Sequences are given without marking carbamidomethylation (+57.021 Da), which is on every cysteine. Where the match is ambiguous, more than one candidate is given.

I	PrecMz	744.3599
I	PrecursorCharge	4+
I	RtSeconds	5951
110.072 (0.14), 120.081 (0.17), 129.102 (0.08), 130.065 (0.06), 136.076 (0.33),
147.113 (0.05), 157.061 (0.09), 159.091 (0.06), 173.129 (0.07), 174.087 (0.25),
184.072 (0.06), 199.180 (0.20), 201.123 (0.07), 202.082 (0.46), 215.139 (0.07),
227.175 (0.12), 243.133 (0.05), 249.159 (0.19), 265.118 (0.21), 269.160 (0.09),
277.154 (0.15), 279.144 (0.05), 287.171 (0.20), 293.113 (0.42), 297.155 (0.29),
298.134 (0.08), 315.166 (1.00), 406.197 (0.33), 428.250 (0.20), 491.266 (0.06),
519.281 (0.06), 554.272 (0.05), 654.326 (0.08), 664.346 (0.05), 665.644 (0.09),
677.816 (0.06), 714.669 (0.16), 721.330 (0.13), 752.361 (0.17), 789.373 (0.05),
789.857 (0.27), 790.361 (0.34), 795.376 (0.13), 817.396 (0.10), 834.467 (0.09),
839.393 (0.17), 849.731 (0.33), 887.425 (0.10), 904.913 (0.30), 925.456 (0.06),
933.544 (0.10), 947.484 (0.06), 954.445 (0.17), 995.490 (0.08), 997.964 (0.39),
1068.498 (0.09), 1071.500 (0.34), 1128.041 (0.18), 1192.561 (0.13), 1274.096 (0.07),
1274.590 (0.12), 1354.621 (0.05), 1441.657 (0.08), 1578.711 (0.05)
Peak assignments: 110.07: imm. H, 120.08: imm. F, 129.10: y1-18, 136.08: imm. Y, 147.11: y1, 173.13: internal SL-28, 174.09: a2, 184.07: b2-18, 199.18: internal LI-28, 201.12: internal SL, 202.08: b2, 215.14: internal EL-28, 227.18: internal LI, 243.13: internal EL, 249.16: internal IY-28, 265.12: internal YE-28, 277.15: internal IY, 287.17: a3, 293.11: internal YE, 297.16: b3-18, 315.17: b3, 406.20: internal IYE, 428.25: b4, 491.27: y4, 519.28: internal LIYE, 654.33: y5, 665.64: y19^3, 677.82: y13^2, 714.67: y20^3, 721.33: y14^2, 752.36: y21^3, 789.86: y15^2, 790.36: y15^2 13C, 795.38: y22^3, 817.40: y6, 839.39: y16^2, 849.73: y23^3, 887.43: y24^3, 904.91: y17^2, 954.45: y7, 997.96: y19^2, 1068.50: y9, 1071.50: y20^2, 1128.04: y21^2, 1192.56: y22^2, 1274.10: y23^2, 1274.59: y23^2 13C, 1354.62: y13, 1441.66: y14, 1578.71: y15
Call: NSLIYELFSVMVHSGSAAGGHYYACIK 99%
Calculated mass: 2973.4153 Da
Error: -1.6 ppm
Bonds covered: 18 of 26
Taxon: Homo sapiens
Observed mass: 2973.410 Da

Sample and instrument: The biological material was derived from Homo sapiens. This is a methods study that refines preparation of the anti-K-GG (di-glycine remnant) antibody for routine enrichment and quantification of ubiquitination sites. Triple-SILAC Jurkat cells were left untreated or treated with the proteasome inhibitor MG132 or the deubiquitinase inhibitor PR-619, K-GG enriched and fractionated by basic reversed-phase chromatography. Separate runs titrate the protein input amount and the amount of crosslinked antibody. Experimental condition: extract: K-GG peptide immunoprecipitation; dose: 15 mg protein input. Digestion of the proteins employed trypsin. Frag. method: HCD.